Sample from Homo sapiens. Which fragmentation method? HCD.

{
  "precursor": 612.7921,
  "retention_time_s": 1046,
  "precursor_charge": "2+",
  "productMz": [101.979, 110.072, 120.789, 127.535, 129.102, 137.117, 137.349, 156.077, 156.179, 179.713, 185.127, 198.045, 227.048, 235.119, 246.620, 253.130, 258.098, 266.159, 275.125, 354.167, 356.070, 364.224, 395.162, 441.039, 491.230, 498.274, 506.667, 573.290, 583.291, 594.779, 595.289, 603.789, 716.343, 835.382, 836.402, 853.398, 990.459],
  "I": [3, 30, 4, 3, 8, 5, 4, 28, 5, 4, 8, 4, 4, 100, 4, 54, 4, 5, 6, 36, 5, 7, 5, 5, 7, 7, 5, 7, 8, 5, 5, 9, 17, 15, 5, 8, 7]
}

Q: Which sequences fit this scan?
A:
  HPHHPQHTPH 0.98

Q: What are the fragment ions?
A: 110.072 -> immonium H, 156.077 -> y1, 235.119 -> b2, 253.130 -> y2, 275.125 -> internal-HH, 354.167 -> b3-H2O, 491.230 -> y4, 603.789 -> precursor-H2O^2+, 716.343 -> y6, 835.382 -> y7-H2O, 853.398 -> y7, 990.459 -> y8

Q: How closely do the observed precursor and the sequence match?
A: Against the calculated m/z of 612.7921, the error is 0.0 ppm.

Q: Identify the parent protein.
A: Stromal interaction molecule 2 (STIM2, Q9P246), residues 543 to 552.

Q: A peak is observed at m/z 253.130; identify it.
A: m/z 253.130, ion y2, the last 2 residues (PH), charge 1+.

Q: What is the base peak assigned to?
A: The annotation at m/z 235.119 is b2, which stands for the first 2 residues (HP), charge 1+.